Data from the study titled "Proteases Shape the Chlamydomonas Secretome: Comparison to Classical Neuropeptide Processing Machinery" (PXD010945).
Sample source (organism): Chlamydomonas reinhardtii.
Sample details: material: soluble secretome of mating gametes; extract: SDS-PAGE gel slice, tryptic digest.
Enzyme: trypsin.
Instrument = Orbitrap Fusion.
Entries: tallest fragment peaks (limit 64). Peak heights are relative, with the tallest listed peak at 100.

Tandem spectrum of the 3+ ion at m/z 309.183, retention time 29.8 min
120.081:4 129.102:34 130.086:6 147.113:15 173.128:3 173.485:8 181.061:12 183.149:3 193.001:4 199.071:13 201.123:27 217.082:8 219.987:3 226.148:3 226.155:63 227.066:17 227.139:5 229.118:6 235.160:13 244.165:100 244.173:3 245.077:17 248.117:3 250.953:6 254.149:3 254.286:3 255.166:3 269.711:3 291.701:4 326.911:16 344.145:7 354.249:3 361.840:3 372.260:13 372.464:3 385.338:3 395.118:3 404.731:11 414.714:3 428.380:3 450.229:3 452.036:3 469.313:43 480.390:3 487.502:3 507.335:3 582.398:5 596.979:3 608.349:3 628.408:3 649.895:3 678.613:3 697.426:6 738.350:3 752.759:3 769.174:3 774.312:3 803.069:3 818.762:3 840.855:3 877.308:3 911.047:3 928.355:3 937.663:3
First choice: VEDLPKPK - 99%
Modifications: none | Explained intensity: 71% | Protein match: Iron-binding zinc finger CDGSH type domain-containing protein (CHLRE_01g050550v5, A8HND3) | Position in protein: 48-55 | Observed mass: 924.527 Da | Residues the ladder does not order: V1-E2
Fragment assignments:
120.081 4 none
129.102 34 y1-H2O
130.086 6 y1-NH3
147.113 15 y1
173.128 3 none
173.485 8 none
181.061 12 none
183.149 3 none
193.001 4 none
199.071 13 none
201.123 27 a2
217.082 8 internal ED-CO
219.987 3 none
226.148 3 none
226.155 63 y2-H2O
227.066 17 internal ED-H2O
227.139 5 y2-NH3
229.118 6 b2
235.160 13 y4++
244.165 100 y2
244.173 3 none
245.077 17 internal ED
248.117 3 none
250.953 6 none
254.149 3 none
254.286 3 none
255.166 3 none
269.711 3 none
291.701 4 y5++
326.911 16 none
344.145 7 b3
354.249 3 y3-H2O
361.840 3 none
372.260 13 y3
372.464 3 none
385.338 3 none
395.118 3 none
404.731 11 y7-H2O++
414.714 3 none
428.380 3 none
450.229 3 none
452.036 3 none
469.313 43 y4
480.390 3 none
487.502 3 none
507.335 3 none
582.398 5 y5
596.979 3 none
608.349 3 none
628.408 3 none
649.895 3 none
678.613 3 none
697.426 6 y6
738.350 3 none
752.759 3 none
769.174 3 none
774.312 3 none
803.069 3 none
818.762 3 none
840.855 3 none
877.308 3 none
911.047 3 none
928.355 3 none
937.663 3 none